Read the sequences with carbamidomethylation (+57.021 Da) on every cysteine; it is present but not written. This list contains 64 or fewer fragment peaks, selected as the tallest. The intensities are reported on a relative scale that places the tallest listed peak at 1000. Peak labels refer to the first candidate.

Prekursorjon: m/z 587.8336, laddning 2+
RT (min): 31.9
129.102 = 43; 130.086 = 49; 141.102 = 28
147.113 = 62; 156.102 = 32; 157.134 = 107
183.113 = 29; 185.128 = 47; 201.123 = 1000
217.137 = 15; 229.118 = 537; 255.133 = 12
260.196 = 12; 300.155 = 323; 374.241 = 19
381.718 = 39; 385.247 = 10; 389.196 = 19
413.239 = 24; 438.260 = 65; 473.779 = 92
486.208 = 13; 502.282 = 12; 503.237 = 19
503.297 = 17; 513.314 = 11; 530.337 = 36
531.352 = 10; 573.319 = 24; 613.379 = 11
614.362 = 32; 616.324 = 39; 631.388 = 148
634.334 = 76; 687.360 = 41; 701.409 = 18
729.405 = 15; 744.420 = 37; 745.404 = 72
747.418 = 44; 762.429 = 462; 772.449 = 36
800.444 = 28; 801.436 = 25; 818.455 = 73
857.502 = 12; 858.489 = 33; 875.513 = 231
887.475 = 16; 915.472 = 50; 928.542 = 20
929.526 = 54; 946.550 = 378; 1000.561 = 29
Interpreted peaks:
147.113: y1
260.196: y2
374.241: y3
530.337: y4
631.388: y5
762.429: y6
381.718: y6^2+
875.513: y7
438.260: y7^2+
946.550: y8
473.779: y8^2+
229.118: b2
300.155: b3
413.239: b4
801.436: b7
915.472: b8
129.102: y1-H2O
130.086: y1-NH3
513.314: y4-NH3
613.379: y5-H2O
614.362: y5-NH3
744.420: y6-H2O
745.404: y6-NH3
857.502: y7-H2O
858.489: y7-NH3
928.542: y8-H2O
929.526: y8-NH3
201.123: a2
385.247: a4
887.475: a8
157.134: int(IA-CO)
185.128: int(IA)
389.196: int(MTR)
502.282: int(IMTR)
503.237: int(MTRN)
Best match: DIAIMTRNIK [99%]
Mods: none
Formula: C50H91N15O15S
Calculated monoisotopic mass: 1173.6540 Da
Residues the ladder does not order: D1-I2

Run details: Recorded for this sample: run type: standard. The technique used to fragment the peptides was HCD. The peptides are synthetic standards.